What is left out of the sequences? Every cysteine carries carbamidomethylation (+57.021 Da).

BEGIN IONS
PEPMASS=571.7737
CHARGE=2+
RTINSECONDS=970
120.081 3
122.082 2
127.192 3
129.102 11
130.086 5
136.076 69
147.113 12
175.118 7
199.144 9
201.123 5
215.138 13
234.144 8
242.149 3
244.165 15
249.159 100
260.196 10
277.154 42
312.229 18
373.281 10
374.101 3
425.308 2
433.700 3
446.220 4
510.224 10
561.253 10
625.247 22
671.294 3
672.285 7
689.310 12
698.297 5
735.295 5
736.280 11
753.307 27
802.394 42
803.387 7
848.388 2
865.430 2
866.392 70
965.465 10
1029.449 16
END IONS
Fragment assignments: 129.102: y1-H2O, 130.086: y1-NH3, 136.076: immonium Y, 147.113: y1, 234.144: y2, 242.149: internal LQ, 249.159: a2, 277.154: b2, 433.700: y7²⁺, 510.224: y4, 561.253: y5-CH4SO, 625.247: y5, 689.310: y6-CH4SO, 735.295: y6-H2O, 736.280: y6-NH3, 753.307: y6, 802.394: y7-CH4SO, 848.388: y7-H2O, 866.392: y7, 1029.449: y8
Sequences that fit: {"LYLQDM[+15.9949]ESK": "99%"}
Error: +0.3 ppm | Intensity explained: 78% | Bond coverage: 7 of 8 | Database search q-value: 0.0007 | Order not shown by the fragments: M6-E7

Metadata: Enzyme used for proteolysis: trypsin. For these spectra the fragmentation method was HCD.